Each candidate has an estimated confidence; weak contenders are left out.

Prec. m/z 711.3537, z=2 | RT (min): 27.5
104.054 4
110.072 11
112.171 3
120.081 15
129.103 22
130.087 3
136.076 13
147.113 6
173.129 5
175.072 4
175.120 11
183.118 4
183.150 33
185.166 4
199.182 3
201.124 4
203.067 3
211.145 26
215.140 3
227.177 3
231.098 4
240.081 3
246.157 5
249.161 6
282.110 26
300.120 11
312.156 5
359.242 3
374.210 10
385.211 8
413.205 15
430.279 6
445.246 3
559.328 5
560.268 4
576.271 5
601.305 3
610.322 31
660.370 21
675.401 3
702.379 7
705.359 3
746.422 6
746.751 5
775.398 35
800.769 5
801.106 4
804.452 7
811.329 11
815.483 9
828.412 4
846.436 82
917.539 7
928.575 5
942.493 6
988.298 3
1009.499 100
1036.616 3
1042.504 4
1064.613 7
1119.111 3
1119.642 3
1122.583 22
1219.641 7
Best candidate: DSPLYADTEAIAR
Certainty: 0.99
Competing matches: nothing close
Modifications: none
Calculated mass: 1420.6834 Da
Precursor error: +6.6 ppm
Bond coverage: 11 of 12
Protein's organism: Nitratidesulfovibrio vulgaris
Measured neutral mass: 1420.693 Da
Order not fixed by the main ion series: D1-S2
Annotation: 136.076 (imm. Y), 175.072 (a2), 175.120 (y1), 183.150 (PL-CO internal), 203.067 (b2), 211.145 (PL internal), 231.098 (TE internal), 246.157 (y2), 282.110 (b3-H2O), 300.120 (b3), 359.242 (y3), 374.210 (PLY internal), 385.211 (a4), 413.205 (b4), 430.279 (y4), 445.246 (PLYA internal), 559.328 (y5), 576.271 (b5), 610.322 (y11++), 660.370 (y6), 775.398 (y7), 846.436 (y8), 1009.499 (y9), 1122.583 (y10), 1219.641 (y11)

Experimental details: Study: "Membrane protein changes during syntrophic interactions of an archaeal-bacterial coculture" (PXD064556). Species in the dataset: Nitratidesulfovibrio vulgaris str. Hildenborough and Methanococcus maripaludis S2. Conditions of this sample: material: whole cells; medium: CCMA medium, anaerobic, 37 °C; time: stationary phase. The peptides result from digestion with trypsin. Data were collected with HCD fragmentation on Orbitrap Exploris 480.